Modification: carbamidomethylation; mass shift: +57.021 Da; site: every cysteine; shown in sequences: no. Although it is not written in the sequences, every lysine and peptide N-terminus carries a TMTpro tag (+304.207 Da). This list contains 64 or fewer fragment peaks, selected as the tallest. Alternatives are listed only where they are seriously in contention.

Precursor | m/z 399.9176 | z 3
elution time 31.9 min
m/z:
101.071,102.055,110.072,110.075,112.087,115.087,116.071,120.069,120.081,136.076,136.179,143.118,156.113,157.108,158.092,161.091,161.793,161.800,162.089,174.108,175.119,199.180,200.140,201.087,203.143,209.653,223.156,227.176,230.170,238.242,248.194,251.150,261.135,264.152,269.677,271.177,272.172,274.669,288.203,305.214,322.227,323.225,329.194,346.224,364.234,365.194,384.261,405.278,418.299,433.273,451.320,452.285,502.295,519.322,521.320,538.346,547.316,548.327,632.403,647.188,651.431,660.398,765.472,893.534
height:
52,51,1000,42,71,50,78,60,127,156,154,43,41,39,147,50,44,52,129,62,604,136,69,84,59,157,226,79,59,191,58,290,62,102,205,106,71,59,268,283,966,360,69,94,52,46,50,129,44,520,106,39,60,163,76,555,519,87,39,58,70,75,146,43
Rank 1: QNIHLIR (95%)
Chemical formula: C47[13C]7H93N15[15N]2O13; Calculated monoisotopic mass: 1196.7314 Da; Share of listed intensity explained: 60%; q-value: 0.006; Precursor neutral mass: 1196.731 Da; Order taken from the database: H4-L5
Labelled peaks: Imm-H = 110.072 | y1 = 175.119 | y4 = 538.346 | b1 = 433.273 | b2 = 547.316 | internal IH = 251.150 | intact tag = 305.214 | y2 = 288.203 | internal IH-CO = 223.156 | y4²⁺ = 269.677 | a2 = 519.322 | y1-NH3 = 158.092 | y6 = 765.472 | internal LI-CO = 199.180 | a1 = 405.278 | y2-NH3 = 271.177 | internal LI = 227.176 | y4-NH3 = 521.320 | b3 = 660.398 | Imm-R-NH3 = 112.087 | y5 = 651.431 | Imm-Q = 101.071 | internal IHL = 364.234 | y3-NH3 = 384.261 | internal NIH = 365.194 | a3 = 632.403 | y1-H2O = 157.108

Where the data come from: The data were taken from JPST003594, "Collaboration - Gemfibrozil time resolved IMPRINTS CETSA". The sample analysed here came from Homo sapiens. Conditions of this sample: strain: PC3; fraction: 12. Peptides were produced with trypsin as the protease. Tandem mass spectra were obtained on Q Exactive by means of HCD fragmentation.